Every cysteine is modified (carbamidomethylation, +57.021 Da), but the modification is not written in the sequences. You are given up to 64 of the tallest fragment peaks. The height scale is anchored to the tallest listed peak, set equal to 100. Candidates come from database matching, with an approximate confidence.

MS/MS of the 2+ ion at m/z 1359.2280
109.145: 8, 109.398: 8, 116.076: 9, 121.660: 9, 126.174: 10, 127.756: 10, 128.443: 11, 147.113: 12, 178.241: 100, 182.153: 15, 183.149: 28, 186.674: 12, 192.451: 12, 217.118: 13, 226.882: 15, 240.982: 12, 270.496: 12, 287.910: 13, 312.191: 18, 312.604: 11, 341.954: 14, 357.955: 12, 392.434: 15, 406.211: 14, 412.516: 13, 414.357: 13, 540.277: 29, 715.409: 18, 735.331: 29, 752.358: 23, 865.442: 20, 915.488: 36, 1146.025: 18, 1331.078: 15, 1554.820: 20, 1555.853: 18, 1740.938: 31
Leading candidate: (+26.02)-ALTNNPDLLNAALNIDIAEQQLGAAK (40%) / another sequence or form (60%)
Observed mass: 2716.441 Da
Marked peaks:
109.145: 8 n/a, 109.398: 8 n/a, 116.076: 9 n/a, 121.660: 9 n/a, 126.174: 10 n/a, 127.756: 10 n/a, 128.443: 11 n/a, 147.113: 12 y1, 178.241: 100 n/a, 182.153: 15 n/a, 183.149: 28 a2, 186.674: 12 n/a, 192.451: 12 n/a, 217.118: 13 n/a, 226.882: 15 n/a, 240.982: 12 n/a, 270.496: 12 n/a, 287.910: 13 n/a, 312.191: 18 b3, 312.604: 11 n/a, 341.954: 14 n/a, 357.955: 12 n/a, 392.434: 15 n/a, 406.211: 14 n/a, 412.516: 13 n/a, 414.357: 13 n/a, 540.277: 29 b5, 715.409: 18 y7, 735.331: 29 b7-NH3, 752.358: 23 b7, 865.442: 20 b8, 915.488: 36 y9, 1146.025: 18 n/a, 1331.078: 15 n/a, 1554.820: 20 n/a, 1555.853: 18 n/a, 1740.938: 31 n/a

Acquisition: Organism: Prevotella intermedia ATCC 25611 = DSM 20706. Experimental condition: strain: ATCC 25611; medium: brain-heart infusion and tryptic soy broth with hemin, vitamin K and cysteine; time: 24 h growth. Protein cleavage by trypsin. MS used: Orbitrap Fusion Lumos.